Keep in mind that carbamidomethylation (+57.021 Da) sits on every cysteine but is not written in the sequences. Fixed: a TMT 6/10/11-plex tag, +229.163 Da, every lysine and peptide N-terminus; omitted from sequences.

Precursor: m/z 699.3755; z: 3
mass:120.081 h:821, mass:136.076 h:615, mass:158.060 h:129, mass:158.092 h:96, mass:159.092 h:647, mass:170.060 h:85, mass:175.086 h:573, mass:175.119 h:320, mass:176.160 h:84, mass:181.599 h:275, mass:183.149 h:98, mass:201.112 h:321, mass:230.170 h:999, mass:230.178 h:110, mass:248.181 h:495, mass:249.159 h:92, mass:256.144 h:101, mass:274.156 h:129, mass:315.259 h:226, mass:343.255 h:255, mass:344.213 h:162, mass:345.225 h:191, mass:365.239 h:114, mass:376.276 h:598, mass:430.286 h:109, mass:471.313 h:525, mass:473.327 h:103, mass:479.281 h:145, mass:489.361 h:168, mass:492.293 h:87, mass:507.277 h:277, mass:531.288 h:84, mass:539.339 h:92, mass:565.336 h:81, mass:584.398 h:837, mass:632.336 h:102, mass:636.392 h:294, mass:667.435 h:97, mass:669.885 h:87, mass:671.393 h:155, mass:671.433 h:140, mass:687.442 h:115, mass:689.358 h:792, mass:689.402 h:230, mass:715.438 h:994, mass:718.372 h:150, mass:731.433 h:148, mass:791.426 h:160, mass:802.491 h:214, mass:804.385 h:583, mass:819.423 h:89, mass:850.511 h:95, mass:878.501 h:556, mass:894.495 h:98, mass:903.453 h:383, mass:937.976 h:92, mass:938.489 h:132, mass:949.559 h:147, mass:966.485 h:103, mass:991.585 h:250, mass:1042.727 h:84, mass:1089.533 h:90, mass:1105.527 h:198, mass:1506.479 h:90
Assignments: y1 = 175.119, y3 = 345.225, y5 = 531.288, y6 = 632.336, y7 = 689.358, y8 = 804.385, y9 = 903.453, y10 = 1105.527, b1 = 343.255, b2 = 471.313, b3 = 584.398, b4 = 715.438, b5 = 878.501, b6 = 991.585, y1-NH3 = 158.092, a1 = 315.259, a4 = 687.442, a5 = 850.511, immonium Y = 136.076, immonium W = 159.092, cleaved tag = 230.170
Match: IQLMYIW(ox)VDGTGEGLR
ID confidence: probable
Next best: IQLM(ox)YIWVDGTGEGLR (outside chance)
Precursor error: +3.4 ppm; Share of listed intensity explained: 53%; Cleavages seen: 13 of 15; Precursor neutral mass: 2095.105 Da; Residues whose order the peaks leave open: G12-E13, G14-L15

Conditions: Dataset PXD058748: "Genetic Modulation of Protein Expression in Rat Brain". Sample origin: Rattus norvegicus. For digestion, trypsin was used. MS instrument: Orbitrap Fusion | fragmentation: HCD.